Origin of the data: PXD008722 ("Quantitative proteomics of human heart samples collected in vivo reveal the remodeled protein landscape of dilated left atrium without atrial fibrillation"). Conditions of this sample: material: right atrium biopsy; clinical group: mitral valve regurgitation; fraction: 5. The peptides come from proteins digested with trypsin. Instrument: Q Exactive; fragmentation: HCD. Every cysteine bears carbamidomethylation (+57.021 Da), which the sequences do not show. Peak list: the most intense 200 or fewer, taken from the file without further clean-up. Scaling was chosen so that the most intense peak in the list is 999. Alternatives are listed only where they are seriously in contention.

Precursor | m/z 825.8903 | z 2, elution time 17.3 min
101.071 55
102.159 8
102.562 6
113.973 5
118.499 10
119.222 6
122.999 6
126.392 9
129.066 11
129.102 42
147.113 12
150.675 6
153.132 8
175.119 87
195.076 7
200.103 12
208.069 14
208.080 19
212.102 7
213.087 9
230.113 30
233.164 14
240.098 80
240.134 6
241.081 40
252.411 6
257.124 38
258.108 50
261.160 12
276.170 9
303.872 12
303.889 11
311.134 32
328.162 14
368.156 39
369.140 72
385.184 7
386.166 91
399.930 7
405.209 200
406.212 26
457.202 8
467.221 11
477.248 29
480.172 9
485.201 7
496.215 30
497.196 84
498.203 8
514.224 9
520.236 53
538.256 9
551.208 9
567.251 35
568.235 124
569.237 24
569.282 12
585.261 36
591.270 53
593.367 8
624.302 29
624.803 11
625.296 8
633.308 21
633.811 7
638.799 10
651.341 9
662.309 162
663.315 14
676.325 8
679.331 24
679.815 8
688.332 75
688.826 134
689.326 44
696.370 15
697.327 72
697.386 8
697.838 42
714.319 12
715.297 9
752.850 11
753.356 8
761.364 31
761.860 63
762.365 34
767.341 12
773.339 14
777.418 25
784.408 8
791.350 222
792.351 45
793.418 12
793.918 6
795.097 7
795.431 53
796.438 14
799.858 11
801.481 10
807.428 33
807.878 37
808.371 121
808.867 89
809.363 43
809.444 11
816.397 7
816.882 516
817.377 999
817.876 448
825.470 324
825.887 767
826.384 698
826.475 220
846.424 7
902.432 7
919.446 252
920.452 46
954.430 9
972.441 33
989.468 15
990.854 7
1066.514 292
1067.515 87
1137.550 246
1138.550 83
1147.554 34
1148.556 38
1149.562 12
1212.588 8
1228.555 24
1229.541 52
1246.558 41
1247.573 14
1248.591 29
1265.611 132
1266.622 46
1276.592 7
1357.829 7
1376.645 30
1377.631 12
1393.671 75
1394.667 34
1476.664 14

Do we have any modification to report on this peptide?
No.

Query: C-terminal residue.
Arginine, symbol R.

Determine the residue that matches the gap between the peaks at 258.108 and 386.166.
Observed 128.058, residue mass 128.059, matched to glutamine (Q).

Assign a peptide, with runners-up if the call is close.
{"QEQQAFKEAADTER": 0.99}

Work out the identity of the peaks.
a1 (101.071) | y1 (175.119) | int. QA (200.103) | a2 (230.113) | b2-H2O (240.098) | b2-NH3 (241.081) | int. QQ (257.124) | b2 (258.108) | int. FK (276.170) | int. QQA (328.162) | b3-H2O (368.156) | b3-NH3 (369.140) | b3 (386.166) | y3 (405.209) | y3 13C (406.212) | int. EQQA (457.202) | b4-H2O (496.215) | b4-NH3 (497.196) | b4-NH3 13C (498.203) | b4 (514.224) | y4 (520.236) | b5-H2O (567.251) | b5-NH3 (568.235) | b5-NH3 13C (569.237) | y10++ (569.282) | b5 (585.261) | y5 (591.270) | y11-H2O++ (624.302) | y11-H2O++ 13C (624.803) | y11++ (633.308) | y11++ 13C (633.811) | y6 (662.309) | y6 13C (663.315) | y12-H2O++ (688.332) | y12-NH3++ (688.826) | y12-NH3++ 13C (689.326) | b6-H2O (714.319) | b6-NH3 (715.297) | y13-H2O++ (752.850) | y13-H2O++ 13C (753.356) | y13++ (761.860) | y13++ 13C (762.365) | y7-H2O (773.339) | y7 (791.350) | y7 13C (792.351) | precursor-H2O++ (816.882) | precursor-NH3++ (817.377) | precursor-NH3++ 13C (817.876) | precursor++ (825.887) | precursor++ 13C (826.384) | y8 (919.446) | y8 13C (920.452) | b8-NH3 (972.441) | b8 (989.468) | y9 (1066.514) | y9 13C (1067.515) | y10 (1137.550) | y10 13C (1138.550) | b11-H2O (1228.555) | b11-NH3 (1229.541) | b11 (1246.558) | y11-NH3 (1248.591) | y11 (1265.611) | y11 13C (1266.622) | y12-NH3 (1376.645) | y12 (1393.671) | y12 13C (1394.667) | b13 (1476.664)

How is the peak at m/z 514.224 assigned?
At m/z 514.224 the ion is b4, which denotes the first 4 residues (QEQQ), charge 1+.

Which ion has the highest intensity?
The peak at m/z 817.377 is precursor-NH3++: the whole peptide after loss of ammonia.

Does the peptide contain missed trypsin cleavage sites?
Count: 1. Location: after K7.

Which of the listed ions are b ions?
b2, b3, b4, b5, b8, b11 and b13.